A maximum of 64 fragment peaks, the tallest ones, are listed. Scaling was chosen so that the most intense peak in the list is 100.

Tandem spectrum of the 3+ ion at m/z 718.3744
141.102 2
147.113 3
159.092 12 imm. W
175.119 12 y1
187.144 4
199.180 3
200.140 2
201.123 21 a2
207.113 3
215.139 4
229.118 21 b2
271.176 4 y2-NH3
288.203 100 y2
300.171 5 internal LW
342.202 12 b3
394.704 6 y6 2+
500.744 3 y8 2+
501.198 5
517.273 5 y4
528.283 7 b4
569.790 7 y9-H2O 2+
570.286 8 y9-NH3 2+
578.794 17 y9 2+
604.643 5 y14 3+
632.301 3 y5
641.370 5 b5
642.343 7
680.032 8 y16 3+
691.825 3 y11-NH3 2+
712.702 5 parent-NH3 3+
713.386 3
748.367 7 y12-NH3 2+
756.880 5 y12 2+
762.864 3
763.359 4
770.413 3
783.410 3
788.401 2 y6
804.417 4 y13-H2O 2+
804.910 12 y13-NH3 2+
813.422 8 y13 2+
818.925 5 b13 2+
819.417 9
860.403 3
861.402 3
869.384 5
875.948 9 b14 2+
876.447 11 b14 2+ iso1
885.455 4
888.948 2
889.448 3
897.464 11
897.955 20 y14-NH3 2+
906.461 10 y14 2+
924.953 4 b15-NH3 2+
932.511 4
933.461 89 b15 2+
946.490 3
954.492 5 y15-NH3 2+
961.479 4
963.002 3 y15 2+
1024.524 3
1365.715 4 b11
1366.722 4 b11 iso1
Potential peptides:
1. DLLWLIQDRPDRDNDLR - 99%
Chemical formula: C93H149N29O30; Theoretical neutral mass: 2152.1025 Da; Error: -0.5 ppm; Intensity explained: 82%; Bond coverage: 13 of 16; Organism: Homo sapiens; Precursor neutral mass: 2152.101 Da; Residues whose order the peaks leave open: I6-D8, P10-D11

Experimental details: Origin (species): Homo sapiens. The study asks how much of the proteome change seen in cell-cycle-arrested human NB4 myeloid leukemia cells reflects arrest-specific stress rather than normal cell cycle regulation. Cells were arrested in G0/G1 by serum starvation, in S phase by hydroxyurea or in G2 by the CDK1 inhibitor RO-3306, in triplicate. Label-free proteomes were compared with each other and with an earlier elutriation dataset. Sample details: strain: NB4; material: cells; medium: RPMI-1640; method: label-free nanoLC-MS/MS, Q Exactive, Top10 HCD. Fragmentation method: HCD.